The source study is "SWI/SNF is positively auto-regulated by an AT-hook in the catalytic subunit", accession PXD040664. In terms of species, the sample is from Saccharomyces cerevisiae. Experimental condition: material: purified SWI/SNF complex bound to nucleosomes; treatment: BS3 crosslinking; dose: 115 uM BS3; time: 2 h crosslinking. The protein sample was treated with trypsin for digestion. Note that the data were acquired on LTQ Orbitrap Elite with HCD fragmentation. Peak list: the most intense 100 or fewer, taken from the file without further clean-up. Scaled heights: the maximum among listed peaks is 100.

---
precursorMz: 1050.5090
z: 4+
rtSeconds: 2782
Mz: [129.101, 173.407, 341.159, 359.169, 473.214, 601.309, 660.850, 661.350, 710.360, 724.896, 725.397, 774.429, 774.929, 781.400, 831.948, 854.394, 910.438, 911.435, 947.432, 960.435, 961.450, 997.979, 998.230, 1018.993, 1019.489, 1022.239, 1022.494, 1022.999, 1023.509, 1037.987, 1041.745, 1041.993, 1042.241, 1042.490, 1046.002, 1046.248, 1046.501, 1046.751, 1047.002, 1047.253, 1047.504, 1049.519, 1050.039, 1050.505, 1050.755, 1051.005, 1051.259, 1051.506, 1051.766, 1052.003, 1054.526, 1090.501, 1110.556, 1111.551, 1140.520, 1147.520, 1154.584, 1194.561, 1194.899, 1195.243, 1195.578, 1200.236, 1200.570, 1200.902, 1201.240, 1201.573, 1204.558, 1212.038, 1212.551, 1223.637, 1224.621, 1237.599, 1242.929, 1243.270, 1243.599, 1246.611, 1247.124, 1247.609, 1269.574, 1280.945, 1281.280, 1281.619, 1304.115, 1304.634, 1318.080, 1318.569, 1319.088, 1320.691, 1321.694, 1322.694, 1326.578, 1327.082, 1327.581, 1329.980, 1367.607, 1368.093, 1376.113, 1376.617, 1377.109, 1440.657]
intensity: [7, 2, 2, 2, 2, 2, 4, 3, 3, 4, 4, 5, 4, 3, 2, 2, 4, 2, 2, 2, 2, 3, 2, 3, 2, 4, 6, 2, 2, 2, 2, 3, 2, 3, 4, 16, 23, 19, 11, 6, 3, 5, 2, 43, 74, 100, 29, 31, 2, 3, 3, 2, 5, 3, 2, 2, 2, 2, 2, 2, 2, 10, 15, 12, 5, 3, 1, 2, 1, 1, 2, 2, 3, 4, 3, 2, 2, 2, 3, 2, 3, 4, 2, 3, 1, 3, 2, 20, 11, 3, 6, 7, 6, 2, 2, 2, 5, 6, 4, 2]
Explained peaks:
* 710.360 = y5
* 781.400 = y6 +A
* 910.438 = y7 +E
* 1110.556 = y9 +SI
* 1223.637 = y10 +I
* 1320.691 = y11 +P
* 660.850 = y11(2+)
* 724.896 = y12(2+) +K
* 774.429 = y13(2+) +V
* 831.948 = y14(2+) +D
* 1246.611 = y22(2+)
* 1304.115 = y23(2+) +N(deam)
* 1200.236 = y32(3+)
* 1242.929 = y33(3+) +K
* 1280.945 = y34(3+) +N
* 1329.980 = y35(3+) +F
* 359.169 = b3 +NPF
* 473.214 = b4 +N
* 601.309 = b5 +K
* 1054.526 = b9
* 854.394 = b15(2+)
* 1090.501 = b20(2+)
* 1147.520 = b21(2+) +N
* 1212.038 = b22(2+) +E
* 1326.578 = b24(2+) +ND
* 1376.113 = b25(2+) +V
* 960.435 = b26(3+) +K
* 1237.599 = y22-H2O(2+)
* 341.159 = b3-H2O
* 1037.987 = b19-H2O(2+)
* 1318.080 = b24-NH3(2+)
* 1367.607 = b25-NH3(2+)
* 1046.002 = parent-H2O(4+)
* 1046.248 = parent-NH3(4+)
* 1050.505 = parent(4+)
* 661.350 = y11(2+) iso1
* 725.397 = y12(2+) iso1
* 774.929 = y13(2+) iso1
* 911.435 = y7 iso1
* 1046.501 = parent-NH3(4+) iso1
* 1046.751 = parent-NH3(4+) iso2
* 1047.002 = parent-NH3(4+) iso3
* 1050.755 = parent(4+) iso1
* 1051.005 = parent(4+) iso2
* 1051.259 = parent(4+) iso3
* 1111.551 = y9 iso1
* 1200.570 = y32(3+) iso1
* 1200.902 = y32(3+) iso2
* 1201.240 = y32(3+) iso3
* 1243.270 = y33(3+) iso1
* 1243.599 = y33(3+) iso2
* 1281.280 = y34(3+) iso1
* 1281.619 = y34(3+) iso2
* 1321.694 = y11 iso1
* 1322.694 = y11 iso2
* 1327.082 = b24(2+) iso1
* 1327.581 = b24(2+) iso2
* 1376.617 = b25(2+) iso1
* 1377.109 = b25(2+) iso2
Suggested sequence: NPFNKPNIETGENHN(deam)GQSISNENDVKPISIEAPQFYR
How sure: possible
Alternative assignments: NPFNKPNIETGENHNGQSISN(deam)ENDVKPISIEAPQFYR [unlikely]; NPFNKPNIETGENHNGQSISNEN(deam)DVKPISIEAPQFYR [unlikely]
The fragments leave the site open.
Observed mass: 4198.007 Da